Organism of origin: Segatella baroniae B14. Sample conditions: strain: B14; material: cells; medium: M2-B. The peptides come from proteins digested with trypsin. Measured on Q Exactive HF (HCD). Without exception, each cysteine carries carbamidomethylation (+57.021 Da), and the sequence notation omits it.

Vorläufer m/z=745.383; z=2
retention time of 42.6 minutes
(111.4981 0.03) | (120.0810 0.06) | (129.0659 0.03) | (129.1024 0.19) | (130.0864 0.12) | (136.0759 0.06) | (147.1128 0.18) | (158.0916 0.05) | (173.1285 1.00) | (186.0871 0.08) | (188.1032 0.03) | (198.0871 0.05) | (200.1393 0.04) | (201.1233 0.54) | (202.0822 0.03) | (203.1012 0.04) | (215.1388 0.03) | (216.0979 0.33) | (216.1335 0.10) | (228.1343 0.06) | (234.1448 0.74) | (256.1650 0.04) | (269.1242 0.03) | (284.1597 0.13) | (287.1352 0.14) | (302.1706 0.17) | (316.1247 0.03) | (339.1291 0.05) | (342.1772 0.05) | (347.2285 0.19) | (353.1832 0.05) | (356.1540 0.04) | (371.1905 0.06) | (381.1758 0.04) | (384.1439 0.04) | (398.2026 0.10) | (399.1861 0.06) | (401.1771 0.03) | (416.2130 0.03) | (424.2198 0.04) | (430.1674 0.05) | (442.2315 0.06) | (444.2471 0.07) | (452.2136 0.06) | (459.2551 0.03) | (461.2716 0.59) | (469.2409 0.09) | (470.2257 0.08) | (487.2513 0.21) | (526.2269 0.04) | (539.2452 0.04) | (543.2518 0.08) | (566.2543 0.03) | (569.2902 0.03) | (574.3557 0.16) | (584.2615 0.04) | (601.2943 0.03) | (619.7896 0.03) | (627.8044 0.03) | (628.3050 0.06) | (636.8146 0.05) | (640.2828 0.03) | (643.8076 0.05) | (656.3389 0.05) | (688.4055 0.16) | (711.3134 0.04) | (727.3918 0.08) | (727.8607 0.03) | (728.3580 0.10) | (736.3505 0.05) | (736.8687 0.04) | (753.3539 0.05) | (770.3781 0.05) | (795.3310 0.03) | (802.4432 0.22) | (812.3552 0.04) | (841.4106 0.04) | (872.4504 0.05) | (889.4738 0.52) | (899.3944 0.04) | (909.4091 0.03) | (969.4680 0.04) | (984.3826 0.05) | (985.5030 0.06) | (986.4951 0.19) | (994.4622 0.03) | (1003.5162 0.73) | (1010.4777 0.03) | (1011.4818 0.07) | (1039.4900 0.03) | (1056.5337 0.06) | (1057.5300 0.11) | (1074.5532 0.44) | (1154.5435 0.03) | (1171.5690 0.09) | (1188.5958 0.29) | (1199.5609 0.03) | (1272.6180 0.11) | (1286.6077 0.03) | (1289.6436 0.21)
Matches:
1. SLTNANSNNINISK, probability 99%
Modifications: none; Molecular formula: C60H104N20O24; Calculated monoisotopic mass: 1488.7532 Da; Explained intensity: 82%; Protein's organism: Segatella baroniae; Residues the ladder does not order: S1-L2
Peak labels:
ion	m/z
a2	173.1285
y2	234.1448
y9	1003.5162
y4	461.2716
b2	201.1233
y8	889.4738
y10	1074.5532
int TN	216.0979
y11	1188.5958
y7	802.4432
y12	1289.6436
b5	487.2513
y3	347.2285
y9-NH3	986.4951
y1-H2O	129.1024
y1	147.1128
b3	302.1706
y6	688.4055
y5	574.3557
int TNA	287.1352
b3-H2O	284.1597
y1-NH3	130.0864
y10-NH3	1057.5300
y12-NH3	1272.6180
y2-H2O	216.1335
b4-H2O	398.2026
y11-NH3	1171.5690
b5-H2O	469.2409
b5-NH3	470.2257
int NA	186.0871
y4-NH3	444.2471
b10-H2O	1011.4818
y9-H2O	985.5030
b4-NH3	399.1861
y10-H2O	1056.5337
int NI	228.1343
y8-NH3	872.4504
int NA-CO	158.0916
int TN-H2O	198.0871
y12-NH3²⁺	636.8146
int NSNN	430.1674
int NNI	342.1772
b6-NH3	584.2615
precursor-NH3²⁺	736.8687
int NI-CO	200.1393
b6	601.2943
int TNAN	401.1771
b4	416.2130
a5	459.2551
int TNA-H2O	269.1242
int TN-CO	188.1032
int NSN	316.1247
int LT	215.1388
int NS	202.0822